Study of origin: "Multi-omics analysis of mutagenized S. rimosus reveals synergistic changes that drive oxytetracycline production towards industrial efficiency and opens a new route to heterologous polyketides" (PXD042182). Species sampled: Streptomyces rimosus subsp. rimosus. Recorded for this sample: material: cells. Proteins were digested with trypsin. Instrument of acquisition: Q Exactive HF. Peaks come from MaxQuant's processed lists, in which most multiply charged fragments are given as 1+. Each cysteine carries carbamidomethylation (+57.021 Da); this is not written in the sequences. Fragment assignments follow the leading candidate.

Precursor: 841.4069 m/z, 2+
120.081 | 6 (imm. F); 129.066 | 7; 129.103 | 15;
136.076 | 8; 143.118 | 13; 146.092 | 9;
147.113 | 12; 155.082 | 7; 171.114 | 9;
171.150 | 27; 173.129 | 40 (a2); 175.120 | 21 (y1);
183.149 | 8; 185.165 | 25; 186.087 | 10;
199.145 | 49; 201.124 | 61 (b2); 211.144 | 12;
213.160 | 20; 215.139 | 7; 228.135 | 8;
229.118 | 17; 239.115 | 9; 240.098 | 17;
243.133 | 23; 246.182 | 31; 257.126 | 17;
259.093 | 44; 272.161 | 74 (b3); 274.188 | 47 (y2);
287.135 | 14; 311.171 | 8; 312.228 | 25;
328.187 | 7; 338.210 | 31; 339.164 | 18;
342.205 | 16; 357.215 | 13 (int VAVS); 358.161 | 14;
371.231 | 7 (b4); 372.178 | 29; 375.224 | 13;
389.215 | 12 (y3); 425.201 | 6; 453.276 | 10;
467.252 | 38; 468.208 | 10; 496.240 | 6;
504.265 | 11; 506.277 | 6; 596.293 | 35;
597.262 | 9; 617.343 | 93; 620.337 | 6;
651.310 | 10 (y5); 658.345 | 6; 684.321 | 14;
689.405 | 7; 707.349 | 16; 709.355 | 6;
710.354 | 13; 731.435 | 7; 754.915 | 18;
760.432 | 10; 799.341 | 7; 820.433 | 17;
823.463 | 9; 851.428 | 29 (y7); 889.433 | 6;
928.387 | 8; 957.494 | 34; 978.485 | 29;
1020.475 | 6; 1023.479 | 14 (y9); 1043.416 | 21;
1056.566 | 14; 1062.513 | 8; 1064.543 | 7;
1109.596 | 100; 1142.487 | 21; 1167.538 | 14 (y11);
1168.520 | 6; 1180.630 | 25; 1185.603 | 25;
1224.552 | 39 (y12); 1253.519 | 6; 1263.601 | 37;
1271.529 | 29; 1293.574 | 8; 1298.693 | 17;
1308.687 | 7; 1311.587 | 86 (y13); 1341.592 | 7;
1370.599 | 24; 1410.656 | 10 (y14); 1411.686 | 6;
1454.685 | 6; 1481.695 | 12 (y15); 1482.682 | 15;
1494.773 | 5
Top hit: TVAVSGGSGDSLFDDVR
Conf.: 99%
Elemental formula: C70H112N20O28; Cleavages seen: 11 of 16; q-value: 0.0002; Protein match: GTP cyclohydrolase 1 type 2 homolog (SRIMR7_28880, A0ABY3Z816); Measured neutral mass: 1680.799 Da